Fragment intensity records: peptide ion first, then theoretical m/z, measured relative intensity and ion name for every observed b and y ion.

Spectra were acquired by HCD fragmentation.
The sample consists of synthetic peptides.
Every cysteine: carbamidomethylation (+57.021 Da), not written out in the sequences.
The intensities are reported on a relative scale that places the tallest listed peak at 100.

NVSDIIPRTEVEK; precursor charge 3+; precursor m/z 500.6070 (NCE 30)
147.1128 (int. 12.1) [y1] 214.1186 (int. 14.0) [b2] 276.1554 (int. 4.8) [y2] 301.1506 (int. 0.6) [b3] 375.2238 (int. 3.1) [y3] 429.7376 (int. 22.8) [y7++]
486.2797 (int. 14.2) [y8++] 542.8217 (int. 20.1) [y9++] 600.3351 (int. 15.5) [y10++] 605.3141 (int. 1.0) [y5] 643.8512 (int. 100.0) [y11++] 693.3854 (int. 4.5) [y12++]
858.4680 (int. 40.5) [y7] 971.5520 (int. 6.8) [y8] 1084.6361 (int. 2.0) [y9]

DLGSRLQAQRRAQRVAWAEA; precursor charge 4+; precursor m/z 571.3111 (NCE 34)
219.0975 (int. 12.9) [y2] 229.1183 (int. 47.6) [b2] 286.1397 (int. 4.8) [b3] 427.9093 (int. 7.6) [b11+++] 529.2729 (int. 11.9) [b5] 546.3083 (int. 14.0) [b14+++]
563.3098 (int. 11.3) [b10++] 579.3123 (int. 75.1) [y10++] 579.3311 (int. 75.1) [b15+++] 603.0101 (int. 11.1) [b16+++] 642.3569 (int. 12.0) [b6] 665.0366 (int. 33.6) [b17+++]
666.3682 (int. 12.6) [y17+++] 685.3754 (int. 100.0) [y18+++] 688.7156 (int. 40.3) [b18+++] 721.3922 (int. 8.6) [y12++] 723.0700 (int. 11.0) [y19+++] 731.7298 (int. 45.2) [b19+++]

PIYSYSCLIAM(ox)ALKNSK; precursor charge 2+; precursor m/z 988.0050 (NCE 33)
147.1128 (int. 4.4) [y1] 211.1441 (int. 100.0) [b2] 234.1448 (int. 5.5) [y2] 348.1878 (int. 32.5) [y3] 374.2074 (int. 43.5) [b3] 461.2395 (int. 31.2) [b4]
476.2827 (int. 43.7) [y4] 589.3668 (int. 17.3) [y5] 624.3028 (int. 4.2) [b5] 660.4039 (int. 24.4) [y6] 711.3348 (int. 4.7) [b6] 757.8889 (int. 3.8) [y13++]
801.4049 (int. 6.2) [y14++] 807.4393 (int. 17.3) [y7] 871.3655 (int. 12.5) [b7] 878.4764 (int. 51.1) [y8] 882.9366 (int. 34.4) [y15++] 984.4495 (int. 15.3) [b8]
991.5605 (int. 22.3) [y9] 1097.5336 (int. 9.5) [b9] 1104.6445 (int. 17.1) [y10] 1264.6752 (int. 14.7) [y11] 1351.7073 (int. 37.0) [y12] 1514.7705 (int. 11.7) [y13]
1601.8026 (int. 11.8) [y14]

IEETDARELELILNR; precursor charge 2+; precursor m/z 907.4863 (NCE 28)
175.1190 (int. 12.4) [y1] 289.1619 (int. 5.4) [y2] 402.2459 (int. 4.7) [y3] 613.8644 (int. 100.0) [y10++] 628.4141 (int. 10.8) [y5] 721.9017 (int. 23.2) [y12++]
786.4230 (int. 35.8) [y13++] 815.3893 (int. 13.2) [b7] 850.9443 (int. 5.3) [y14++] 999.5833 (int. 5.1) [y8] 1186.5586 (int. 12.3) [b10] 1299.6427 (int. 8.3) [b11]
1412.7268 (int. 9.1) [b12] 1639.8538 (int. 11.8) [b14]

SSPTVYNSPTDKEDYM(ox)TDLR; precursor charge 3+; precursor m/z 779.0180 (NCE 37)
175.0713 (int. 9.6) [b2] 175.1190 (int. 12.5) [y1] 272.1241 (int. 0.8) [b3] 288.2030 (int. 100.0) [y2] 373.1718 (int. 3.8) [b4] 403.2299 (int. 4.9) [y3]
472.2402 (int. 0.9) [b5] 504.2776 (int. 6.0) [y4] 593.7740 (int. 2.0) [y9++] 651.3130 (int. 4.8) [y5] 701.8114 (int. 2.0) [y11++] 761.3388 (int. 0.5) [b14++]
793.8538 (int. 5.4) [y13++] 814.3763 (int. 7.2) [y6] 842.8705 (int. 0.9) [b15++] 850.8752 (int. 2.0) [y14++] 929.4033 (int. 6.5) [y7] 932.4069 (int. 5.0) [y15++]
981.9411 (int. 1.8) [y16++] 1032.4650 (int. 1.1) [y17++] 1058.4459 (int. 6.5) [y8] 1149.5059 (int. 1.2) [b11] 1186.5409 (int. 4.0) [y9] 1301.5677 (int. 2.0) [y10]
1402.6155 (int. 1.6) [y11] 1499.6682 (int. 3.3) [y12] 1586.7003 (int. 0.9) [y13]

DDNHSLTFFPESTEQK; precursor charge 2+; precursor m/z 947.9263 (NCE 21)
147.1128 (int. 11.2) [y1] 275.1714 (int. 19.9) [y2] 482.1630 (int. 15.1) [b4] 505.2617 (int. 8.6) [y4] 569.1950 (int. 23.1) [b5] 592.2937 (int. 20.5) [y5]
682.2791 (int. 20.5) [b6] 775.8779 (int. 15.2) [y13++] 783.3268 (int. 27.2) [b7] 818.3890 (int. 100.0) [y7] 832.8994 (int. 50.1) [y14++] 890.4128 (int. 14.6) [y15++]
965.4575 (int. 53.7) [y8] 1077.4636 (int. 76.4) [b9] 1112.5259 (int. 18.9) [y9] 1213.5735 (int. 52.5) [y10] 1303.5590 (int. 9.1) [b11] 1413.6897 (int. 36.3) [y12]
1620.6813 (int. 15.8) [b14]

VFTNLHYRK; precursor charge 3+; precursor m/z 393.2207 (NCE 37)
147.1128 (int. 5.4) [y1] 247.1441 (int. 3.9) [b2] 302.1717 (int. 36.7) [y4++] 303.2139 (int. 17.3) [y2] 358.7137 (int. 10.9) [y5++] 415.7352 (int. 10.2) [y6++]
466.2773 (int. 71.6) [y3] 539.7933 (int. 2.4) [y8++] 603.3362 (int. 100.0) [y4] 716.4202 (int. 40.2) [y5] 830.4631 (int. 35.8) [y6] 931.5108 (int. 13.8) [y7]

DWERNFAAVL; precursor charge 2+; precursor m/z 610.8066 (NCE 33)
132.1019 (int. 24.9) [y1] 231.1703 (int. 28.8) [y2] 302.1135 (int. 2.8) [b2] 302.2074 (int. 1.9) [y3] 351.1537 (int. 2.0) [b5++] 424.6879 (int. 14.9) [b6++]
460.2065 (int. 23.8) [b7++] 495.7250 (int. 9.1) [b8++] 587.2573 (int. 2.7) [b4] 701.3002 (int. 4.7) [b5] 790.4570 (int. 1.7) [y7] 848.3686 (int. 9.1) [b6]
919.4057 (int. 23.3) [b7] 990.4428 (int. 100.0) [b8] 1089.5112 (int. 12.0) [b9]

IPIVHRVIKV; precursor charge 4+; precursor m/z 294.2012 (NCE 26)
118.0863 (int. 27.3) [y1] 211.1441 (int. 49.5) [b2] 246.1812 (int. 33.7) [y2] 310.2079 (int. 5.2) [b8+++] 354.2378 (int. 67.7) [y9+++] 376.2505 (int. 99.7) [y6++]
408.2661 (int. 15.1) [b7++] 425.7847 (int. 100.0) [y7++] 482.3268 (int. 54.4) [y8++] 614.4348 (int. 18.2) [y5] 751.4937 (int. 74.7) [y6] 815.5250 (int. 6.0) [b7]
850.5621 (int. 7.3) [y7]